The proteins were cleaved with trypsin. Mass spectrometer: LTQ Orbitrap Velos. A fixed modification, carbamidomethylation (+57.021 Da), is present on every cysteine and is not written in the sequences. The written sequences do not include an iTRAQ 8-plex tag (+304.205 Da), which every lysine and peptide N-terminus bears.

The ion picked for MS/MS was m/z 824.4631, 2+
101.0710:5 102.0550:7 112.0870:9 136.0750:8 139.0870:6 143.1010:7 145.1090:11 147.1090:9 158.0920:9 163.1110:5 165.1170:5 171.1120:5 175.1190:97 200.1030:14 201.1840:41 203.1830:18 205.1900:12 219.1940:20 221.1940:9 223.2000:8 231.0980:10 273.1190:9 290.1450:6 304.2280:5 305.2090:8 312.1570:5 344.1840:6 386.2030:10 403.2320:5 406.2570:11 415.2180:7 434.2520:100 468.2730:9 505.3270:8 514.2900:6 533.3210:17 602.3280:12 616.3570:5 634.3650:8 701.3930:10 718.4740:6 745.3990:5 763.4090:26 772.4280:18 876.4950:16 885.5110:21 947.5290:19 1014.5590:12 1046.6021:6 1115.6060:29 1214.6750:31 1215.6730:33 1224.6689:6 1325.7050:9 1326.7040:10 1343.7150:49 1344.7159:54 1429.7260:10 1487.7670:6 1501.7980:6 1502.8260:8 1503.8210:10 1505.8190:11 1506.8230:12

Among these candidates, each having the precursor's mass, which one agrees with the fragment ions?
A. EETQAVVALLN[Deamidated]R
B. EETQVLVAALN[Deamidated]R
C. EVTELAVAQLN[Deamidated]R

Option C, EVTELAVAQLN[Deamidated]R.

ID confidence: 99%
Peak labels: y1 +R 175.1190 | y2 +N[Deamidated] 290.1450 | y3 +L 403.2320 | y5 +AQ 602.3280 | y6 +V 701.3930 | y7 +A 772.4280 | y8 +L 885.5110 | y9 +E 1014.5590 | y10 +T 1115.6060 | y11 +V 1214.6750 | b1 +E 434.2520 | b2 +V 533.3210 | b3 +T 634.3650 | b4 +E 763.4090 | b5 +L 876.4950 | b6 +A 947.5290 | b7 +V 1046.6021 | y1-NH3 158.0920 | y2-NH3 273.1190 | y3-NH3 386.2030 | b3-H2O 616.3570 | b4-H2O 745.3990 | a1 406.2570 | a2 505.3270 | internal AV 171.1120 | internal AQ 200.1030 | internal TE 231.0980 | internal TELA 415.2180 | immonium Q 101.0710 | immonium E 102.0550 | immonium R-NH3 112.0870 | whole tag 305.2090 | y11 iso1 1215.6730